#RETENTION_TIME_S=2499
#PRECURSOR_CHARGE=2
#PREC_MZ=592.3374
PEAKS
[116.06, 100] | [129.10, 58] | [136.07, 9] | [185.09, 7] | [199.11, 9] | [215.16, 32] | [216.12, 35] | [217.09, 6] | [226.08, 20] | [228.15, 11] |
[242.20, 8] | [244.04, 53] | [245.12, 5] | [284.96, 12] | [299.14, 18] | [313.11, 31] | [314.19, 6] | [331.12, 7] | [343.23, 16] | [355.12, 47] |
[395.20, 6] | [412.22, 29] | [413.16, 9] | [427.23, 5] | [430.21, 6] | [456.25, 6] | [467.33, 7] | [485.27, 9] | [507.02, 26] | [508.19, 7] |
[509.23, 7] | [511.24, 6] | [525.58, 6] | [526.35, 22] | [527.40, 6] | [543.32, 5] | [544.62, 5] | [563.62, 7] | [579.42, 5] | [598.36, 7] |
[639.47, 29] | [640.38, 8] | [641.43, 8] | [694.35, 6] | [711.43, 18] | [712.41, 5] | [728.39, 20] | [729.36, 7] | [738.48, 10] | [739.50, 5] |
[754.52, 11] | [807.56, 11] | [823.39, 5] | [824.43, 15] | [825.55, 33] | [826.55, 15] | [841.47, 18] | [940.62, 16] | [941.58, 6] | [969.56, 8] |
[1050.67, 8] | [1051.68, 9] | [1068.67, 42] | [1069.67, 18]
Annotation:
y1 +P 116.06
y2 +V 215.16
y3 +K 343.23
y4 +I 456.25
y6 +NA 641.43
y7 +L 754.52
y8 2+ +V 427.23
y9 +S 940.62
y10 +E 1069.67
b2 +NE 244.04
b3 +S 331.12
b4 +V 430.21
b5 +L 543.32
b7 +NA 728.39
b8 +I 841.47
b9 +K 969.56
b9 2+ 485.27
b10 +V 1068.67
b2-H2O 226.08
b3-H2O 313.11
b4-H2O 412.22
b7-NH3 711.43
b8-H2O 823.39
b8-NH3 824.43
b10-H2O 1050.67
a2 216.12
y10-H2O or b10-NH3 1051.68
b7-NH3 isotope 712.41
b7 isotope 729.36
Suggested sequence: NESVLNAIKVP
Assignment confidence: 0.99
Lower-ranked matches: none
PTMs: none
Elemental formula: C52H90N14O17
Calculated monoisotopic mass: 1182.6608 Da
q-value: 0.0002
From protein: PpiC-type peptidyl-prolyl cis-trans isomerase (Ccel_0751, B8I7X2)
Residues: 337-347
Organism: Ruminiclostridium cellulolyticum

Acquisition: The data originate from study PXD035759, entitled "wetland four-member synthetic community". Sample details: organism: Ruminiclostridium cellulolyticum + Desulfovibrio vulgaris + Methanospirillum hungatei + Methanosaeta concilii; strain: H10 + Hildenborough + JF-1 + GP6; material: cells (quad-culture cell pellet); medium: modified VM medium with 10 g/L cellulose. The protein sample was treated with trypsin for digestion. Which instrument and fragmentation? LTQ Orbitrap Elite and HCD. Low-resolution MS/MS; allow 0.5 m/z on fragment masses.